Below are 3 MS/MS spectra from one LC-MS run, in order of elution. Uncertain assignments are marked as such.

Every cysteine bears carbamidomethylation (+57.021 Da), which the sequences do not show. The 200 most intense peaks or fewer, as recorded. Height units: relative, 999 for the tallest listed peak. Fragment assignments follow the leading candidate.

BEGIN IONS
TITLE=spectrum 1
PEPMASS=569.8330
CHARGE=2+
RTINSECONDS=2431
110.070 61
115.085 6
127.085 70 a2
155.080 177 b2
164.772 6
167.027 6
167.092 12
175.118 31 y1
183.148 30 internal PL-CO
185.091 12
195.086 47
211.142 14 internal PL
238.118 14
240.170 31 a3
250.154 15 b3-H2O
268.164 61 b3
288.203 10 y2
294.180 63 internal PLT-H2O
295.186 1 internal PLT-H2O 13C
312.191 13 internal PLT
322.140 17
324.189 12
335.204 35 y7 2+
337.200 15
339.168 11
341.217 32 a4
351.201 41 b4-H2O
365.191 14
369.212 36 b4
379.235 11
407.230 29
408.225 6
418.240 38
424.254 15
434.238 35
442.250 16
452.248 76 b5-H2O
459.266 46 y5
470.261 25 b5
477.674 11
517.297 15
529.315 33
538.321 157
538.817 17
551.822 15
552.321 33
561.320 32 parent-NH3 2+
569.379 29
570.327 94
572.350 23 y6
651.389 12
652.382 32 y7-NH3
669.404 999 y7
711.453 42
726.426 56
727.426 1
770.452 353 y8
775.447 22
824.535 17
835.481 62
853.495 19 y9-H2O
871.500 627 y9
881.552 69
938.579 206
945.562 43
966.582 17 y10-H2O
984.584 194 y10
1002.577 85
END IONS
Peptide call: GPLTTPIGGGIR (prob. 0.99)
Modified residues: none | Chemical formula: C50H87N15O15

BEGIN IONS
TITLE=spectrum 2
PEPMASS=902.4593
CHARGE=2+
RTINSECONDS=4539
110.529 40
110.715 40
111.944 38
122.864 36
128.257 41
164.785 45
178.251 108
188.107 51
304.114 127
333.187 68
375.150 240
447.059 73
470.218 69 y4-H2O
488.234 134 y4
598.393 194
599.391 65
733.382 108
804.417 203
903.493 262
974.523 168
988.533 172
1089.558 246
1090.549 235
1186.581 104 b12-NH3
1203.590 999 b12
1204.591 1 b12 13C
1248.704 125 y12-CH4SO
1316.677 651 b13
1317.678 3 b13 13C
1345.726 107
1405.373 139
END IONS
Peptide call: VASM[Oxidation]SGVKENALLGHM[Oxidation]K (prob. 0.60)

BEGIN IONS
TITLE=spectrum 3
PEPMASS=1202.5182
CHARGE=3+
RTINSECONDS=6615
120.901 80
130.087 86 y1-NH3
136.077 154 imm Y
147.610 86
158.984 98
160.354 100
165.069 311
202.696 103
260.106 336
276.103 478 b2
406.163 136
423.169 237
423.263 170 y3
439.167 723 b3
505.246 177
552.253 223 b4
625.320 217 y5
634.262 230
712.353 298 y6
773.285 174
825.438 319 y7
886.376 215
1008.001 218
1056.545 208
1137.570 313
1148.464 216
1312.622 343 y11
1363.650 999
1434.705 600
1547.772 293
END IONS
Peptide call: M[Oxidation]QYLYADGDNHVFMDNESFEQTELSSDYLK (prob. 0.90)
Modified residues: oxidation on M1 | Chemical formula: C157H225N37O57S2

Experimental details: The specimen is from Staphylococcus aureus. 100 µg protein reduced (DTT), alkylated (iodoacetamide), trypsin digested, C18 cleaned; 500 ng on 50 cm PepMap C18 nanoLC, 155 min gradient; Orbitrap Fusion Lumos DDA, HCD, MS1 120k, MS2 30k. The protein sample was treated with trypsin for digestion. The mass spectrometer was Orbitrap Fusion Lumos.